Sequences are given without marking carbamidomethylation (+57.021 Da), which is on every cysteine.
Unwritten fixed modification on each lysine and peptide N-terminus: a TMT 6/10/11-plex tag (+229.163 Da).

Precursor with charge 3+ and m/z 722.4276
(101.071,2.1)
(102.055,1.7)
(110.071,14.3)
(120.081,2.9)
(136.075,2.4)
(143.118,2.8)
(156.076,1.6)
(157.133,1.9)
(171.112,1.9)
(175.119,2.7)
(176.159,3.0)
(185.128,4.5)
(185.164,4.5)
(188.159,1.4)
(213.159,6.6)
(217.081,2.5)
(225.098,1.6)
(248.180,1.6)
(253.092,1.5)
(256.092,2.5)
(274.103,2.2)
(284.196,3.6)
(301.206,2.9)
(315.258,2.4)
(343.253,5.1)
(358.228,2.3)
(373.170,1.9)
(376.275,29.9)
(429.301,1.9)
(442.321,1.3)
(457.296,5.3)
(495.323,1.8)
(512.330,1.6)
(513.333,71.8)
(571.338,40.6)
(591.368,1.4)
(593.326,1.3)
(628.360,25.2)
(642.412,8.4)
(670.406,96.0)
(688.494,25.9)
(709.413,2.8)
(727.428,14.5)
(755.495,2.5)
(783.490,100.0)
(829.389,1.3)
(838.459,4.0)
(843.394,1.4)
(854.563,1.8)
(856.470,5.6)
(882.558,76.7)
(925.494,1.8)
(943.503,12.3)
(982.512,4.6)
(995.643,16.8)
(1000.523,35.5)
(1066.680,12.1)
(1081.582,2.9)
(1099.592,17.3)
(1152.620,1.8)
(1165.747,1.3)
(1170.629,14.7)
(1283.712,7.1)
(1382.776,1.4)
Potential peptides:
1. AGVNVLVIAVGSEVDHK: 0.99
Mods: only the fixed ones
Elemental formula: C91[13C]8H167N23[15N]2O28
Monoisotopic mass: 2164.2621 Da
Bonds covered: 16 of 16
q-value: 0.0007
Protein: VWFA domain-containing protein (NEMVEDRAFT_v1g207953, A7S7E3)
Residues: 1747-1763
Observed mass: 2164.261 Da
Explained peaks: y1 (376.28) | y2 (513.33) | y3 (628.36) | y4 (727.43) | y5 (856.47) | y6 (943.50) | y7 (1000.52) | y8 (1099.59) | y9 (1170.63) | y10 (1283.71) | y11 (1382.78) | b1 (301.21) | b2 (358.23) | b3 (457.30) | b4 (571.34) | b5 (670.41) | b6 (783.49) | b7 (882.56) | b8 (995.64) | b9 (1066.68) | b10 (1165.75) | y2-18 (495.32) | y4-18 (709.41) | y5-18 (838.46) | y6-18 (925.49) | y7-18 (982.51) | y8-18 (1081.58) | y9-18 (1152.62) | a3 (429.30) | a5 (642.41) | a6 (755.50) | a7 (854.56) | int(AV-28) (143.12) | int(IA-28) (157.13) | int(AV) (171.11) | int(IA) (185.13) | int(VL-28) (185.16) | int(VL) (213.16) | int(SE) (217.08) | int(DH-28) (225.10) | int(DH) (253.09) | int(GSE-18) (256.09) | int(GSE) (274.10) | int(VIA) (284.20) | int(VGSE) (373.17) | immonium E (102.06) | immonium H (110.07)

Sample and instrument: Sample origin: Nematostella vectensis. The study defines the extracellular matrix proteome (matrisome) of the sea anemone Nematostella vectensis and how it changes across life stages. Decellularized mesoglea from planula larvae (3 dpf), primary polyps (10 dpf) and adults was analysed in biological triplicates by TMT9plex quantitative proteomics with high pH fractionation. Conditions of this sample: material: decellularized mesoglea (extracellular matrix). Proteins were digested with trypsin. Measured on Q Exactive.